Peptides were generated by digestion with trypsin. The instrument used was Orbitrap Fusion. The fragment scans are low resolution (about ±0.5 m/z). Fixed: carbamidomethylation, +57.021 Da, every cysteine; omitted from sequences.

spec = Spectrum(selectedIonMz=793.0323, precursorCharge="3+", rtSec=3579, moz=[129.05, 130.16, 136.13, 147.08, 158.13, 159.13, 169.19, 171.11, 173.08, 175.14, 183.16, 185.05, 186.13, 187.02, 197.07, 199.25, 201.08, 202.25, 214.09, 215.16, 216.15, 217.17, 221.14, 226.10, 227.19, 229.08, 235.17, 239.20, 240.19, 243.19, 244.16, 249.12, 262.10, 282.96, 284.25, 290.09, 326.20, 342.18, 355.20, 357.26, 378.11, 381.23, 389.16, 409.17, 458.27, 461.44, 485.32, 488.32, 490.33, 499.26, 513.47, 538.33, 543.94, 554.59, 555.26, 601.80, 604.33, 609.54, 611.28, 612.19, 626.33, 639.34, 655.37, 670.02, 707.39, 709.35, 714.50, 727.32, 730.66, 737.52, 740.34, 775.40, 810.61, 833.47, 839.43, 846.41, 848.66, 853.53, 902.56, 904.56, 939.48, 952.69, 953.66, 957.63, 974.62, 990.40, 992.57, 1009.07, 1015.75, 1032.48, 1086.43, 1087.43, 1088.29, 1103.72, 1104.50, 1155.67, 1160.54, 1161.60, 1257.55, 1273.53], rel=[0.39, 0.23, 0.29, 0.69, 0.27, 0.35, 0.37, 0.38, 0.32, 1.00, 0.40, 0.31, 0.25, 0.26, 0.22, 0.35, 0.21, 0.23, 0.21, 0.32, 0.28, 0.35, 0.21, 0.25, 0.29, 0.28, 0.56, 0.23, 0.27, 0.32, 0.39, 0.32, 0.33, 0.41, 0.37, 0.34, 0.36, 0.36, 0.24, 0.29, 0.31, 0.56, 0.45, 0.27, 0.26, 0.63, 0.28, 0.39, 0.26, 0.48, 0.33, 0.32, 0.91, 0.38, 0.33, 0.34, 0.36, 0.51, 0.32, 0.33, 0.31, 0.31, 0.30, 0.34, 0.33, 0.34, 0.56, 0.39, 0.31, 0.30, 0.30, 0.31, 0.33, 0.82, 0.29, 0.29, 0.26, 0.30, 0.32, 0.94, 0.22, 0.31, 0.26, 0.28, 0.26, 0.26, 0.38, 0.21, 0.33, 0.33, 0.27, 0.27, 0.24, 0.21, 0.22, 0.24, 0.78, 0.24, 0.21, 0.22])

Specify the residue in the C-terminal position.
Lysine (K)

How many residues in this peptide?
22 residues in total.

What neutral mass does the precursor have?
In daltons, 2376.075, from (m/z − 1.00728) × 3.

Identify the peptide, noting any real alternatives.
QGDPLDTETM[Oxidation]IGAQASNDQLEK - very high

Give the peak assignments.
129.05 [y1-18], 147.08 [y1], 158.13 [a2], 389.16 [y3], 609.54 [b11^2], 626.33 [b6], 727.32 [b7], 737.52 [b14^2], 833.47 [y7], 839.43 [b8-17], 904.56 [y8], 939.48 [b9-18], 990.40 [y18^2], 1032.48 [y9], 1086.43 [b10-18 or y10-17], 1087.43 [b10-17 or y20-18^2], 1103.72 [y10], 1104.50 [b10], 1160.54 [y11], 1161.60 [y11 M+1], 1273.53 [y12]

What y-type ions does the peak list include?
y1, y3, y7, y8, y9, y10, y11, y12 and y18.